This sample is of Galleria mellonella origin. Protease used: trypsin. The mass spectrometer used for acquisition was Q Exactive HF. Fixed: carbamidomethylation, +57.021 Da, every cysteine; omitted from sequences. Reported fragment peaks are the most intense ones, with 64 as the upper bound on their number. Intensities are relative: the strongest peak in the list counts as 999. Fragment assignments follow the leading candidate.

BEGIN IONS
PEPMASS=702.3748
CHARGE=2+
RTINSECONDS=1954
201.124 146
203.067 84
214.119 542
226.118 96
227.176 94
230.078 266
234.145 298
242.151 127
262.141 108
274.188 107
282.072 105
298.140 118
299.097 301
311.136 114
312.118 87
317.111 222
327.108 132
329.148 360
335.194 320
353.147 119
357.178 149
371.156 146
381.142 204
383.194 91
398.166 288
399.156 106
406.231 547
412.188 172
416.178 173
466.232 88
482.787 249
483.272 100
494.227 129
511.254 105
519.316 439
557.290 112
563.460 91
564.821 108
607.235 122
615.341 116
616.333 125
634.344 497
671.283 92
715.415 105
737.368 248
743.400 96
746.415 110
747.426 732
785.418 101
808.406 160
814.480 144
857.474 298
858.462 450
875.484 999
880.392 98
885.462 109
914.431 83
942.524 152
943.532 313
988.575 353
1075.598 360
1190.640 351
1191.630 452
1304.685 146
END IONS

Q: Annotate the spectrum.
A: y2 +SK at 234.145; y3 +T at 335.194; y4 +A at 406.231; y5 +I at 519.316; y6 +D at 634.344; y7 +L at 747.426; y8 +Q at 875.484; y9 +I at 988.575; y10 +S at 1075.598; y11 +D at 1190.640; y12 +N at 1304.685; b2 +VN at 214.119; b3 +D at 329.148; b4 +S at 416.178; y6-H2O at 616.333; y8-H2O at 857.474; y8-NH3 at 858.462; b3-H2O at 311.136; b3-NH3 at 312.118; b4-H2O at 398.166; b4-NH3 at 399.156; b5-H2O at 511.254; int. SI at 201.124; int. DS at 203.067; int. ND at 230.078; int. IQ at 242.151; int. NDS-H2O at 299.097; int. NDS at 317.111; int. QLD at 357.178

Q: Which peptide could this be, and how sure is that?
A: VNDSIQLDIATSK (99%)

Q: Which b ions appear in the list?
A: b2, b3 and b4.

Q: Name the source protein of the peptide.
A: 40S ribosomal protein S4 (RpS4, A0A3G1T1F3), residues 156 to 168.